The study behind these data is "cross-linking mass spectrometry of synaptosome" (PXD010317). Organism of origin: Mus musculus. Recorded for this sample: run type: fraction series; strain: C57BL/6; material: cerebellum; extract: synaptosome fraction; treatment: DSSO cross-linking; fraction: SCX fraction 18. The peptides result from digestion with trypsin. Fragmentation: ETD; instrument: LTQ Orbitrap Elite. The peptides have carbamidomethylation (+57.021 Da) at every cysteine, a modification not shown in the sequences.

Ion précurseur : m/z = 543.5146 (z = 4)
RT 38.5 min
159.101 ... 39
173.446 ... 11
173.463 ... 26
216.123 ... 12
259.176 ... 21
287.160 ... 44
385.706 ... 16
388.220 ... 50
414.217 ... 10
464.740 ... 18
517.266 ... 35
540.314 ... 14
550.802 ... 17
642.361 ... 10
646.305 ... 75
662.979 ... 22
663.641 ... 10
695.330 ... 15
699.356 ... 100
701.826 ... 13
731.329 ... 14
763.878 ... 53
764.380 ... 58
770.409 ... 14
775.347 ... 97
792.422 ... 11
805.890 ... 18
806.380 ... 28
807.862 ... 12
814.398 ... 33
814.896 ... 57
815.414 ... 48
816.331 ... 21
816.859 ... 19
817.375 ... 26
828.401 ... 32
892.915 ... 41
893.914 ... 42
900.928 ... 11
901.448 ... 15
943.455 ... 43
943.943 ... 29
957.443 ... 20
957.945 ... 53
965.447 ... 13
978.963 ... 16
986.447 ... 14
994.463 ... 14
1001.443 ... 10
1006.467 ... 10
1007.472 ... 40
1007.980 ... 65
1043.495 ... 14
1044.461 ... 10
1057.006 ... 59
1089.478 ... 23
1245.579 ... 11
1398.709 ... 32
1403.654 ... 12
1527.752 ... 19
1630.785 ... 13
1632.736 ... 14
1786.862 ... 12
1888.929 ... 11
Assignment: ALGEEEEEPSRTGETRPAGR
Confidence: firm
Calculated mass: 2170.0251 Da | Precursor mass error: +2.0 ppm | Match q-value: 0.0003 | Observed mass: 2170.029 Da
Annotation: z(1) = 159.101 | z(2) = 216.123 | c(3) = 259.176 | z(3) = 287.160 | z(7) 2+ = 385.706 | c(4) = 388.220 | z(8) 2+ = 414.217 | z(9) 2+ = 464.740 | c(5) = 517.266 | z(5) = 540.314 | c(6) = 646.305 | z(19) 3+ = 695.330 | z(13) 2+ = 699.356 | c(13) 2+ = 701.826 | z(14) 2+ = 763.878 | z(14) 2+ M+1 = 764.380 | z(7) = 770.409 | c(7) = 775.347 | z(15) 2+ = 828.401 | z(16) 2+ = 892.915 | c(17) 2+ = 943.455 | z(17) 2+ = 957.443 | c(18) 2+ = 978.963 | c(9) = 1001.443 | c(19) 2+ = 1007.472 | c(19) 2+ M+1 = 1007.980 | z(13)+H = 1398.709 | z(14)+H = 1527.752 | c(15) = 1632.736